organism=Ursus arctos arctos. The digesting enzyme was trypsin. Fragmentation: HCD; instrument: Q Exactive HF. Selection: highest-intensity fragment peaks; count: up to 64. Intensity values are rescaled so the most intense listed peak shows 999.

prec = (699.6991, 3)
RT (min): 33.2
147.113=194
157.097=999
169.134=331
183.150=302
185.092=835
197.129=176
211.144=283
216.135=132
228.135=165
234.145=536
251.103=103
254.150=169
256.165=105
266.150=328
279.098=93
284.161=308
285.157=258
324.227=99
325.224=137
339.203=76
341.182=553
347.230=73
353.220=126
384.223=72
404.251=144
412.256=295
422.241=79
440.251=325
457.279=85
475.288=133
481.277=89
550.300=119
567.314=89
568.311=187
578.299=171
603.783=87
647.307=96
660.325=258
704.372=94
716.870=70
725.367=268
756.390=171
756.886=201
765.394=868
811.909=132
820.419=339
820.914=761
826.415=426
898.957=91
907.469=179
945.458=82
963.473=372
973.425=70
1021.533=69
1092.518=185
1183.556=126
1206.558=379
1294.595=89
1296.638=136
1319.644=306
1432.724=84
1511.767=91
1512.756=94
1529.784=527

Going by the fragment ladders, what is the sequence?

With a charge of 3+, the precursor at m/z 699.6991 amounts to 2096.075 Da as a neutral molecule.

Start at 19.018 (water plus a proton) and follow the y series from the C-terminus:
y1 147.113: +128.095 = K
y2 234.145: +87.032 = S
y3 347.230: +113.085 = L/I
y4 404.251: +57.021 = G
y5 475.288: +71.037 = A
y6 578.299: +103.011 = C
y7 725.367: +147.068 = F
y8 826.415: +101.048 = T
y9 963.473: +137.058 = H
y10 1092.518: +129.045 = E
y11 1206.558: +114.040 = N
y12 1319.644: +113.086 = L/I
y13 1432.724: +113.080 = L/I
y14 1529.784: +97.060 = P
From the last y ion to the whole peptide (MH+): 567.30 = a gap, not read here

Reading the b ions from the N-terminus, with a proton (1.007) as the start:
b2 185.092: +184.085 = a gap consistent with P + S
b3 284.161: +99.069 = V
b4 341.182: +57.021 = G
b5 440.251: +99.069 = V
b6 568.311: +128.060 = Q

The steps fix (184.085 Da)VGVQPLLNEHTFCAGLSK, where a mass stands for residues that they leave open. L stands for leucine or isoleucine, which have the same mass.

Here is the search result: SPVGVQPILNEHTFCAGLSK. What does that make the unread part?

SP accounts for the 184.085 gap (calc. 184.085).
The whole peptide comes to 2096.072 Da, against 2096.075 measured.

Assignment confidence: 0.99
Annotated peaks: y1 = 147.113, a2 = 157.097, PV-CO internal = 169.134, PI-CO internal = 183.150, b2 = 185.092, PV internal = 197.129, PI internal = 211.144, y2-H2O = 216.135, VQ internal = 228.135, y2 = 234.145, PVG internal = 254.150, a3 = 256.165, b3-H2O = 266.150, b3 = 284.161, GVQ internal = 285.157, PIL internal = 324.227, QPI internal = 339.203, b4 = 341.182, y3 = 347.230, PVGV internal = 353.220, VGVQ internal = 384.223, y4 = 404.251, a5 = 412.256, b5-H2O = 422.241, b5 = 440.251, y5-H2O = 457.279, y5 = 475.288, PVGVQ internal = 481.277, b6-H2O = 550.300, PILNE internal = 567.314, b6 = 568.311, y6 = 578.299, y11++ = 603.783, y12++ = 660.325, PILNEH internal = 704.372, y13++ = 716.870, y7 = 725.367, y14-H2O++ = 756.390, y14-NH3++ = 756.886, y14++ = 765.394, b15++ = 811.909, y15-H2O++ = 820.419, y15-NH3++ = 820.914, y8 = 826.415, y17-NH3++ = 898.957, y17++ = 907.469, y9-H2O = 945.458, y9 = 963.473, y10 = 1092.518, y11 = 1206.558, y12 = 1319.644, y13 = 1432.724, y14-H2O = 1511.767, y14-NH3 = 1512.756, y14 = 1529.784